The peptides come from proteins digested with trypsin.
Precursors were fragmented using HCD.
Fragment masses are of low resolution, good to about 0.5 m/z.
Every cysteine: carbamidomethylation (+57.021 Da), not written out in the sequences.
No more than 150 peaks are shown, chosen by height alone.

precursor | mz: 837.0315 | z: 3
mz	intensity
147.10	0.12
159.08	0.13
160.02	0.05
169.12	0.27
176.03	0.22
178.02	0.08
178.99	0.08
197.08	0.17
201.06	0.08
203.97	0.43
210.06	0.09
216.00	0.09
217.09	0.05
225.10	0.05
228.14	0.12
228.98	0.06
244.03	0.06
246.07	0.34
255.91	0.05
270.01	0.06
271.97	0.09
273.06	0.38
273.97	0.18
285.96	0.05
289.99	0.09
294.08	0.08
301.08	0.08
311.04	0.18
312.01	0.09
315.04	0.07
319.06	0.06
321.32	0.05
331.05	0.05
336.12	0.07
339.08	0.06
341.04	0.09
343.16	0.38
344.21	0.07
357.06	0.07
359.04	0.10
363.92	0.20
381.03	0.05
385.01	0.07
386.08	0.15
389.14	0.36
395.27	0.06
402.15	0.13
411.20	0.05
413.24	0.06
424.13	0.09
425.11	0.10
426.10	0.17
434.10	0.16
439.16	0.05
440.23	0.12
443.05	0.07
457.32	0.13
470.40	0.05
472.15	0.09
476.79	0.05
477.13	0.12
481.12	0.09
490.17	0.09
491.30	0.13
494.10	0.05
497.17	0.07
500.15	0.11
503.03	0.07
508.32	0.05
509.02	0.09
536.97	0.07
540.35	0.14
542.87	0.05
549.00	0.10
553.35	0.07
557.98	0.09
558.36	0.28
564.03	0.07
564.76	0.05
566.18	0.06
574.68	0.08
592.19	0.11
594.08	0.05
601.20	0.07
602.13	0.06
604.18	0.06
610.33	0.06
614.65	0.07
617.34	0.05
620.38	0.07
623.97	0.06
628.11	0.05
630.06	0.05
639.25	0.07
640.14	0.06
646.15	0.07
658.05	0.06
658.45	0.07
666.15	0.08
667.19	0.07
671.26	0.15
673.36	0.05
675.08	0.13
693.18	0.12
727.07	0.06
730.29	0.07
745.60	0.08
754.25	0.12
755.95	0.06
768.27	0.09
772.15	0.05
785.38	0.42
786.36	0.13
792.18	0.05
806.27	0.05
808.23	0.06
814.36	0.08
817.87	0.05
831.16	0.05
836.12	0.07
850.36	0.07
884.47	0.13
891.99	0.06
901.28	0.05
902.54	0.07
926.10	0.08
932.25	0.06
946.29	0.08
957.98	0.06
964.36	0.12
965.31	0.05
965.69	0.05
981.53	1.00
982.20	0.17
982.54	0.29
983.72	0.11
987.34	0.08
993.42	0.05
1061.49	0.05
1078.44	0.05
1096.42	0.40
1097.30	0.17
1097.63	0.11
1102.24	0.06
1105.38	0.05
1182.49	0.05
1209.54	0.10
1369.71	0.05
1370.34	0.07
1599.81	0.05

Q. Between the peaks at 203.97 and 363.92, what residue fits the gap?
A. The observed gap, 159.95, agrees with the residue mass of cysteine (C) with carbamidomethylation, 160.03.

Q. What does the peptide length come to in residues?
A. A total of 21 residues.

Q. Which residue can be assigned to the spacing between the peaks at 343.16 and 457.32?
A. Between the peaks lies a gap of 114.16, matching asparagine (N), for which the residue mass is 114.04.

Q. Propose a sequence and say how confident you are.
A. (+43.01)-CCLDTCGTECLDPVNITNPVK (prob. 0.90)

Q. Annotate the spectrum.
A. 981.53 is y9, 203.97 is b1, 785.38 is y7, 1096.42 is y10, 343.16 is y3, 246.07 is y2, 558.36 is y5, 176.03 is a1, 363.92 is b2, 1097.30 is y10+i, 671.26 is y6, 457.32 is y4, 675.08 is b5-18, 786.36 is y7+i, 884.47 is y8, 491.30 is y9(2+), 440.23 is y4-17, 147.10 is y1, 228.14 is y2-18, 477.13 is b3, 693.18 is b5, 592.19 is b4, 1209.54 is y11, 549.00 is y10(2+), 768.27 is y7-17, 1599.81 is y14, 1369.71 is y12

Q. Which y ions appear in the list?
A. y1, y2, y3, y4, y5, y6, y7, y8, y9, y10, y11, y12 and y14.

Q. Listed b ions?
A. b1, b2, b3, b4 and b5.

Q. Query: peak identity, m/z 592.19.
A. Ion b4 is the peak at m/z 592.19: the first 4 residues (CCLD), charge 1+.